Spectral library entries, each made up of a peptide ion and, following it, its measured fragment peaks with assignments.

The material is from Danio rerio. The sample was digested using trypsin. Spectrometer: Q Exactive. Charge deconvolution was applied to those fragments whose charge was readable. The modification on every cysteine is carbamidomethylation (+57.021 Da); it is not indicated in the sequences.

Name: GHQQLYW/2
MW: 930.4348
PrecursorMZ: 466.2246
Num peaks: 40
110.072 10 imm. H
120.081 6
129.102 3
130.065 2
136.076 51 imm. Y
146.060 9
147.113 2
159.092 16 imm. W
167.092 2 a2
178.061 3
188.071 100
195.088 13 b2
201.123 2
205.097 34 y1
212.108 3
240.098 2
257.124 3 int(QQ)
260.137 3
267.029 2
267.123 2
268.650 3
284.057 8
285.133 2
323.146 14 b3
340.174 5
368.159 7 y2
370.207 3 int(QQL)
422.176 3
451.204 22 b4
519.265 3
529.249 3
536.293 5 a5
547.266 3 b5-NH3
564.288 19 b5
569.245 2
577.286 2
614.261 3
682.326 3
682.332 3
727.351 7 b6
Conf.: 0.98

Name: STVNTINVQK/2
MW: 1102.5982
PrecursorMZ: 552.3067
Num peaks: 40
101.071 12 imm. Q
116.071 42
126.091 26
129.102 27 y1-H2O
130.086 16 y1-NH3
143.081 45
147.113 30 y1
161.092 50 a2
171.076 37 b2-H2O
173.128 31 int(TV-CO)
175.119 15
188.139 11
189.087 66 b2
199.180 30
201.123 13 int(TV)
214.118 25 int(VN)
216.098 15 int(NT)
227.175 13
228.134 10 int(IN)
257.160 14 y2-H2O
258.144 24 y2-NH3
270.144 48 b3-H2O
275.171 29 y2
299.171 10
329.181 12 int(NTI)
374.239 19 y3
399.728 9 y7-H2O(2+)
488.283 48 y4
542.290 14
601.365 33 y5
690.293 38
702.414 52 y6
715.406 10
798.440 12 y7-H2O
799.432 29 y7-NH3
816.455 100 y7
876.353 21
885.443 14
898.506 12 y8-NH3
915.522 43 y8
Conf.: 0.99